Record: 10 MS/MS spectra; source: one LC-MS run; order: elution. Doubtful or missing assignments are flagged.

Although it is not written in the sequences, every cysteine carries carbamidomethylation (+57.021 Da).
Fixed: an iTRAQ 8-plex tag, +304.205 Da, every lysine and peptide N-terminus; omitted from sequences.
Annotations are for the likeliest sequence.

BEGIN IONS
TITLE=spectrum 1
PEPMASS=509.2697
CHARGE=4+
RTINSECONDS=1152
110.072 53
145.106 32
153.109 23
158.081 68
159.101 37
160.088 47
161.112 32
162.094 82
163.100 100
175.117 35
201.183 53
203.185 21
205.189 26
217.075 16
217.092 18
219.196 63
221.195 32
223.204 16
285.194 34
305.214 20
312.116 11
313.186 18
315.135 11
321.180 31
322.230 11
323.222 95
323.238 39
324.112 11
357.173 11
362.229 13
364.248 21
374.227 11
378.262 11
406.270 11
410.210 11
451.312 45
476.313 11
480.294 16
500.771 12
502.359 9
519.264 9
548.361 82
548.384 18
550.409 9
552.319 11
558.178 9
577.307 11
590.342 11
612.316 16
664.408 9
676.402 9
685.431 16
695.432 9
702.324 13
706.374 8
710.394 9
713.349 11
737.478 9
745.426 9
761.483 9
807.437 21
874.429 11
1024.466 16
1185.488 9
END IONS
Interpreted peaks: nothing assigned
Peptide matches: no reliable match

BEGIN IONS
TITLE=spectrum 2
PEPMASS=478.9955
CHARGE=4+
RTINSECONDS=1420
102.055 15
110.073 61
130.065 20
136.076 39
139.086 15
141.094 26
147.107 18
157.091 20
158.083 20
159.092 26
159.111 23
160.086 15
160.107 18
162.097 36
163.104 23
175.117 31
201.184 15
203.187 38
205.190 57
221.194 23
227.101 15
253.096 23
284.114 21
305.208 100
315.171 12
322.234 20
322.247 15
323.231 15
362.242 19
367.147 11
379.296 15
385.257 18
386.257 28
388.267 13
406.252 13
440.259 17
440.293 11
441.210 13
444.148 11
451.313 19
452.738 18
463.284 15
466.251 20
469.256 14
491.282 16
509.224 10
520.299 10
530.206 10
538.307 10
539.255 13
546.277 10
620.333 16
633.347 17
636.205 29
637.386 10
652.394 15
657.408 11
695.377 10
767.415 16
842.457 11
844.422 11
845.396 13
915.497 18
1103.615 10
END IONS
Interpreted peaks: 102.055 = imm E, 110.073 = imm H, 136.076 = imm Y, 159.092 = imm W, 305.208 = whole tag, 451.313 = y1, 452.738 = y6++, 491.282 = b1, 620.333 = b2, 652.394 = y4, 767.415 = y5
Peptide matches:
* WEEPYHDGGSK | 80%

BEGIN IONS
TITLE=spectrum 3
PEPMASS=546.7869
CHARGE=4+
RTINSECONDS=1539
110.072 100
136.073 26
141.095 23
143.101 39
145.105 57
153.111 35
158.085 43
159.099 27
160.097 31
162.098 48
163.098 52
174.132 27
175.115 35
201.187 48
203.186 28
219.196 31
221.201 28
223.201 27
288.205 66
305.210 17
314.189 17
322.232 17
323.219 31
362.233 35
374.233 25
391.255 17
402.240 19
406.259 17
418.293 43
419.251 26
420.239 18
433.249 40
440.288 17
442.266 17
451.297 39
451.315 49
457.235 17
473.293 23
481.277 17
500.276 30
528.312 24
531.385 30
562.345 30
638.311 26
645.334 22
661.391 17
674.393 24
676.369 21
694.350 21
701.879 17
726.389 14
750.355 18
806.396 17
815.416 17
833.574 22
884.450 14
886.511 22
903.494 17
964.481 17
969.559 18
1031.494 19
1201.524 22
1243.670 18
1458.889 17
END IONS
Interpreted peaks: nothing assigned
Peptide matches: unknown

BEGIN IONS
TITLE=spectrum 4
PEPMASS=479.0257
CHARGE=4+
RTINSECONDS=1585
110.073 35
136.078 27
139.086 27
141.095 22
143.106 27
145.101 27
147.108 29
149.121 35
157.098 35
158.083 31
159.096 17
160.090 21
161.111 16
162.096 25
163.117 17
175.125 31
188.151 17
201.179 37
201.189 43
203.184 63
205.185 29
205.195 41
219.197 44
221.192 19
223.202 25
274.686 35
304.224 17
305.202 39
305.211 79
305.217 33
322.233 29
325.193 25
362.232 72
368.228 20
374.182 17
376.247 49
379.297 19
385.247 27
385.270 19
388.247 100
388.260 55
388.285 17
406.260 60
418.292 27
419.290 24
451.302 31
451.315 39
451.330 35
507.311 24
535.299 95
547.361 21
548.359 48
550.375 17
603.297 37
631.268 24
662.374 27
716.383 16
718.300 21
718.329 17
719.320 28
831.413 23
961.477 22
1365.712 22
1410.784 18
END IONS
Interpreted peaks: nothing assigned
Peptide matches: not identified

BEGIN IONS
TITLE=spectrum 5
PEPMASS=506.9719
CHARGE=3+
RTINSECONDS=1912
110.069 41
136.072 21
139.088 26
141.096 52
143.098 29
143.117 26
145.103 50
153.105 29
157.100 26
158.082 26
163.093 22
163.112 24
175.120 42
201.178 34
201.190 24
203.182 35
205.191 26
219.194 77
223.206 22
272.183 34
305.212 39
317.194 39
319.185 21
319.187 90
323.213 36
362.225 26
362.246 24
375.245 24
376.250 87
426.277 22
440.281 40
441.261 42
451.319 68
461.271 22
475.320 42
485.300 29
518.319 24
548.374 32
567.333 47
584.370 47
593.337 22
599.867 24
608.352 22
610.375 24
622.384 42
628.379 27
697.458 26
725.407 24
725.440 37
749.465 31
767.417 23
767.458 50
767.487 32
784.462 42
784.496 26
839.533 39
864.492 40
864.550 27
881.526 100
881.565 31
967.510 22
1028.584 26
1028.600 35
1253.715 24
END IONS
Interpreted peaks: nothing assigned
Peptide matches: unknown

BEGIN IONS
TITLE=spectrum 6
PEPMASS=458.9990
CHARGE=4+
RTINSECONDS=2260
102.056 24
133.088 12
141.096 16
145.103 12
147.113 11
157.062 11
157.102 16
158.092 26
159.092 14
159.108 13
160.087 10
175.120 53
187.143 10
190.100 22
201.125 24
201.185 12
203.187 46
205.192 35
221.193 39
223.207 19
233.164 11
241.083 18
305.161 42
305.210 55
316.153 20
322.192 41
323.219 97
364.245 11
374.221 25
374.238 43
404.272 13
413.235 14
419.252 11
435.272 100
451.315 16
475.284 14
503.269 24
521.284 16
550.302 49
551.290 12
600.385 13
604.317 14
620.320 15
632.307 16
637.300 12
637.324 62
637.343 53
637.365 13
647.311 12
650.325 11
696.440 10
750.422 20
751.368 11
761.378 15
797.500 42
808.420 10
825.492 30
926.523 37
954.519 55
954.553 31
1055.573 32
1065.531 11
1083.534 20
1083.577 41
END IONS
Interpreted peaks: 102.056 = imm E, 158.092 = y1-NH3, 175.120 = y1, 305.210 = whole tag, 637.324 = b3, 750.422 = b4, 825.492 = y4, 954.519 = y5, 1083.577 = y6
Peptide matches:
* AM[Oxidation]NLEEAKM[Oxidation]R | 55%

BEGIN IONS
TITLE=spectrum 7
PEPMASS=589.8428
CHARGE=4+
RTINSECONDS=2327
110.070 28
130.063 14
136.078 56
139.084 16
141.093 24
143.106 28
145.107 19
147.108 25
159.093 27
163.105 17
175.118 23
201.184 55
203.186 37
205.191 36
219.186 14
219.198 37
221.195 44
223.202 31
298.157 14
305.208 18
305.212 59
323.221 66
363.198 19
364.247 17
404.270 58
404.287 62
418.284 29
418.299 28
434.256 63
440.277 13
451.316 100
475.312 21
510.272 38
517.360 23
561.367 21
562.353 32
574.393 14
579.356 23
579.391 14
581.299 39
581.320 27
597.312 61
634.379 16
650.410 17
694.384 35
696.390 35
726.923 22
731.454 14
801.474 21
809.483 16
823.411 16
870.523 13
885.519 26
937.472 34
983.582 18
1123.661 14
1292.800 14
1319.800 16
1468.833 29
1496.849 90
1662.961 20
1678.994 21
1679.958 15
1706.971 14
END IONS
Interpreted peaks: 136.078 = imm Y, 305.212 = whole tag, 434.256 = b1, 451.316 = y1, 561.367 = y2-H2O, 562.353 = y2-NH3, 597.312 = b2, 650.410 = y3, 696.390 = b3, 809.483 = b4, 1496.849 = b10, 1706.971 = b12
Peptide matches:
* EYVLYLRPTGPLAQK | 55%

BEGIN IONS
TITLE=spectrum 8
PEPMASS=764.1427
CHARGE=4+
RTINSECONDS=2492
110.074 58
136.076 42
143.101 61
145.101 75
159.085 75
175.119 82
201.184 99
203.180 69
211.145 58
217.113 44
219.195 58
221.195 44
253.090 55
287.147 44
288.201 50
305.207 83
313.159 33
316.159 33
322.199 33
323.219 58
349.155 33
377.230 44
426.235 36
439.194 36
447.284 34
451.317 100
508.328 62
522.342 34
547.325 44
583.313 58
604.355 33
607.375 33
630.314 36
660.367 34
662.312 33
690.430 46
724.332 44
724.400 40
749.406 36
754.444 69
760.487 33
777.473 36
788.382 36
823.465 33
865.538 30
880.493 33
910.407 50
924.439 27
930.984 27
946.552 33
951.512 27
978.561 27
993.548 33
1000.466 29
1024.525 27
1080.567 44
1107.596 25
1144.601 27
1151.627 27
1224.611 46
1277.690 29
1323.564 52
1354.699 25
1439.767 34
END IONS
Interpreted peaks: nothing assigned
Peptide matches: no reliable match

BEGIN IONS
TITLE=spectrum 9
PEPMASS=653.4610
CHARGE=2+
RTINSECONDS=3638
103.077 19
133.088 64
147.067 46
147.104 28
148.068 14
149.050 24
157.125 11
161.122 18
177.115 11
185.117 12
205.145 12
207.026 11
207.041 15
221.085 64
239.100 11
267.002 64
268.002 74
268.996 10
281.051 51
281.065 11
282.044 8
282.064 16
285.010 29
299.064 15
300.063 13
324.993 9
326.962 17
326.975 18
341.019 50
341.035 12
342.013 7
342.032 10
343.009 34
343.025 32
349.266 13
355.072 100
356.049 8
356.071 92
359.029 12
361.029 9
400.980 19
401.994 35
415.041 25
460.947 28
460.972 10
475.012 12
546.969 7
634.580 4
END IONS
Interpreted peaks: nothing assigned
Peptide matches: unidentified

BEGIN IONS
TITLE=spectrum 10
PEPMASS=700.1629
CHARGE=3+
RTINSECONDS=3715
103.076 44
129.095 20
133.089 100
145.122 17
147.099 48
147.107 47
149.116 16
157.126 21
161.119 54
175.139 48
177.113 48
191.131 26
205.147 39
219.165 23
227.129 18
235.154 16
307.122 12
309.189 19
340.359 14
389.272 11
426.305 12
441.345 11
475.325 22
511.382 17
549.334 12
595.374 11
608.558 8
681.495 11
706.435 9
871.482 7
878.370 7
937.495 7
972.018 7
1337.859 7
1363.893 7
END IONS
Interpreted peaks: nothing assigned
Peptide matches: none found

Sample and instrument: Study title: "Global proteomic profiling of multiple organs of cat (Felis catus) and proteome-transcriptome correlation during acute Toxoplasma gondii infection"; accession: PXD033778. Sampled organism(s): Felis catus. Sample conditions: time: 7 days post-infection. The enzyme used for digestion was trypsin. Instrument for these spectra: TripleTOF 5600.